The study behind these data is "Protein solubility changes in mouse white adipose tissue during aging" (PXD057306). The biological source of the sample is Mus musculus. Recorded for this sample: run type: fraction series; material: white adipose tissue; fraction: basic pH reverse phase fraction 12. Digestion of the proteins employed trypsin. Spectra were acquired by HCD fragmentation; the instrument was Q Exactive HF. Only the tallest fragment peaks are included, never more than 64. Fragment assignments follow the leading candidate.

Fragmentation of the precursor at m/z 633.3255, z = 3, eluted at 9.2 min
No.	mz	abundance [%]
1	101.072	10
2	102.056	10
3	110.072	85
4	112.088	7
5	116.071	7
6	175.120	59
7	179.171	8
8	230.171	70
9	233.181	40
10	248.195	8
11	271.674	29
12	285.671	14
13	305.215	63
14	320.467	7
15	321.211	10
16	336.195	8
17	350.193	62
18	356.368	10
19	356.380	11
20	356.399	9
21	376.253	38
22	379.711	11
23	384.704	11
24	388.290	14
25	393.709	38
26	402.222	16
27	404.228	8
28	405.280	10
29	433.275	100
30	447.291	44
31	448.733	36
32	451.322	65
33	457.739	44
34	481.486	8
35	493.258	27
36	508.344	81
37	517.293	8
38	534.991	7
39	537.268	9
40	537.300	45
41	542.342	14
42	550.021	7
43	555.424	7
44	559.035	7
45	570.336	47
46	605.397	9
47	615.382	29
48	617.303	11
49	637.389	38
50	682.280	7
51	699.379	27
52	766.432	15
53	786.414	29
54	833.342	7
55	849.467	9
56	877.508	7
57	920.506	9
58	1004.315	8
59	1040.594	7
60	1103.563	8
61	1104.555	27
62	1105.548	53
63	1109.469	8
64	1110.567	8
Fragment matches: 451.32 [y1 +K[+304.2071]] | 508.34 [y2 +G] | 637.39 [y3 +E] | 766.43 [y4 +E] | 433.28 [b1 +[+304.2071]-Q] | 570.34 [b2 +H] | 285.67 [b2^2] | 699.38 [b3 +E] | 350.19 [b3^2] | 786.41 [b4 +S] | 393.71 [b4^2] | 457.74 [b5^2 +Q] | 493.26 [b6^2 +A] | 849.47 [y5-CH4SO] | 920.51 [y6-CH4SO] | 384.70 [b4-H2O^2] | 448.73 [b5-H2O^2] | 405.28 [a1] | 542.34 [a2] | 101.07 [immonium Q] | 102.06 [immonium E] | 110.07 [immonium H] | 305.22 [tag ion]
Candidate: [+304.2071]-QHESQAM[+15.9949]EEGK[+304.2071]
Match probability: 0.90
Modified residues: a TMTpro tag on the N-terminus, oxidation on M7 and a TMTpro tag on K11; Mass error: +2.6 ppm; Share of listed intensity explained: 55%; Cleavages seen: 10 of 10; Organism: Mus musculus; Observed mass: 1896.955 Da